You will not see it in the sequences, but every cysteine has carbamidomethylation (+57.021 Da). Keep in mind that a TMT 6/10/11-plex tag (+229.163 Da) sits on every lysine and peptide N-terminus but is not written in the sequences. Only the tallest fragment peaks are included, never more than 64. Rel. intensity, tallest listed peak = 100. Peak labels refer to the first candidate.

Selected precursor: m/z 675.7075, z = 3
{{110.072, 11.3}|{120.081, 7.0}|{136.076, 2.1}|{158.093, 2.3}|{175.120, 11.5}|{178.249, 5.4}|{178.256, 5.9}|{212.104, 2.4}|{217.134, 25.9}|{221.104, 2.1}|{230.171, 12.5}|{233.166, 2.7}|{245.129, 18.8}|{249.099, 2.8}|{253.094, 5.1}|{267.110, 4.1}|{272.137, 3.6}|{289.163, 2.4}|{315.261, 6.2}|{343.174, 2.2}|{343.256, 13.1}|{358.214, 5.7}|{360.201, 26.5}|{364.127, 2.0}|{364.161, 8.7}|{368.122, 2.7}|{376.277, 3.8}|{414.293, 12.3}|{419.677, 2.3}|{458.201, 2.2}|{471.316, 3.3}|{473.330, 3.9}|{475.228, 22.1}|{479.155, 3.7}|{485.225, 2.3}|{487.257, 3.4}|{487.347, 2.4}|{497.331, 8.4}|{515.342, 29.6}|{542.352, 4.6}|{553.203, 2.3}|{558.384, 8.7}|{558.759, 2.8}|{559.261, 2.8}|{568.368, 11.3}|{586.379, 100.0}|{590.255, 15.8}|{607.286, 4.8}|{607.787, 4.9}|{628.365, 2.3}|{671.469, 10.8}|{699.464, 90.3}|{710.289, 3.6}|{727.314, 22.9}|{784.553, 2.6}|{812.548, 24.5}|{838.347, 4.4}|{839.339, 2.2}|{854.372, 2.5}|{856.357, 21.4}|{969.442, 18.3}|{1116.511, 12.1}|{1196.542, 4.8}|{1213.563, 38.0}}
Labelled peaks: 586.379 b(4); 699.464 b(5); 1213.563 y(10); 515.342 b(3); 360.201 y(3); 217.134 internal-PF-CO; 812.548 b(6); 727.314 y(6); 475.228 y(4); 856.357 y(7); 245.129 internal-PF; 969.442 y(8); 590.255 y(5); 343.256 b(1); 230.171 intact tag; 414.293 b(2); 1116.511 y(9); 175.120 y(1); 568.368 b(4)-H2O; 110.072 imm(H); 671.469 a(5); 558.384 a(4); 364.161 y(6)++; 497.331 b(3)-H2O; 120.081 imm(F); 315.261 a(1); 358.214 internal-IPF; 253.094 internal-HD; 607.787 y(10)++ iso1; 1196.542 y(10)-NH3; 607.286 y(10)++; 838.347 y(7)-H2O; 267.110 internal-EH; 272.137 y(2)-NH3; 710.289 y(6)-NH3; 487.257 internal-PFLE; 559.261 y(9)++ iso1; 249.099 internal-EH-H2O; 558.759 y(9)++; 368.122 internal-HDD; 784.553 a(6); 487.347 a(3); 289.163 y(2); 419.677 y(7)-H2O++; 485.225 y(8)++; 158.093 y(1)-NH3; 343.174 y(3)-NH3; 839.339 y(7)-NH3; 458.201 y(4)-NH3
Sequences that fit: {"IATALIPFLEHDDANR": "firm"}
Mods: only the fixed ones
Chemical formula: C88[13C]4H146N23[15N]O27
Theoretical neutral mass: 2024.0894 Da
Precursor mass error: +5.6 ppm
Explained intensity: 93%
Bond coverage: 15 of 15
Order not shown by the fragments: none

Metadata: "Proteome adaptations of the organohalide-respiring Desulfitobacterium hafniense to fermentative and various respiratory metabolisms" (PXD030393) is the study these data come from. The biological source of the sample is Desulfitobacterium hafniense DCB-2. Proteolysis was carried out with trypsin. Precursors were fragmented using HCD; instrument: Orbitrap Fusion Lumos.